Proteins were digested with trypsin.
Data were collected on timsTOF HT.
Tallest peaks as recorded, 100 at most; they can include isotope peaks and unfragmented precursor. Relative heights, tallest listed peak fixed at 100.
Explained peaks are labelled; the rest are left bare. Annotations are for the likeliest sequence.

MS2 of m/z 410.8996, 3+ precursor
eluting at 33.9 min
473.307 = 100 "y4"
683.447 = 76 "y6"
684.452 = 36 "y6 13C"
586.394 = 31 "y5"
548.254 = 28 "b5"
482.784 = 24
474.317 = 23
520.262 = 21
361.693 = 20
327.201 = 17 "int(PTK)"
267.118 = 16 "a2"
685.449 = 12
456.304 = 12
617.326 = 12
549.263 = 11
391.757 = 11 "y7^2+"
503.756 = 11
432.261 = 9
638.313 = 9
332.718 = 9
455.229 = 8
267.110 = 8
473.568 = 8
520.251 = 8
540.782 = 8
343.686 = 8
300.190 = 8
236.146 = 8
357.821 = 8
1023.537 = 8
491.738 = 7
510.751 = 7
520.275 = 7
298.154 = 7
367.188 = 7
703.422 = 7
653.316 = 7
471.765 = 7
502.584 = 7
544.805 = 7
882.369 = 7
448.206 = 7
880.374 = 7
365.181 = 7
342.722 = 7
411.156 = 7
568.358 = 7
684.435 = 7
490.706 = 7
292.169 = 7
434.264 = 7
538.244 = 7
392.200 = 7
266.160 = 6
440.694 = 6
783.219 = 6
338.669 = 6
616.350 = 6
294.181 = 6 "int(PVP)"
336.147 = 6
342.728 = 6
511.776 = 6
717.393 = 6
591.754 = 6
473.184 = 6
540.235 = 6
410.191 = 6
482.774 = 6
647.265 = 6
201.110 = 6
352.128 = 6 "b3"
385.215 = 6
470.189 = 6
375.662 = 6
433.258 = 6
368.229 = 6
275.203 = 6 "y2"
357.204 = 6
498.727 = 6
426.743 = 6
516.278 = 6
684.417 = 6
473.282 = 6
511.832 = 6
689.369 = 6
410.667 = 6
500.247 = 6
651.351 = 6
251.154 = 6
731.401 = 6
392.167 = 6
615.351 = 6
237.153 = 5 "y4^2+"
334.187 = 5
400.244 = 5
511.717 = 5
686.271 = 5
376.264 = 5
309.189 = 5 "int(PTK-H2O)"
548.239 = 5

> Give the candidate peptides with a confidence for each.
#1 MYGPVPLPTKK: 98%

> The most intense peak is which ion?
The annotation at m/z 473.307 is y4, which stands for the last 4 residues (PTKK), charge 1+.

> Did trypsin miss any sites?
1 skipped, after K10.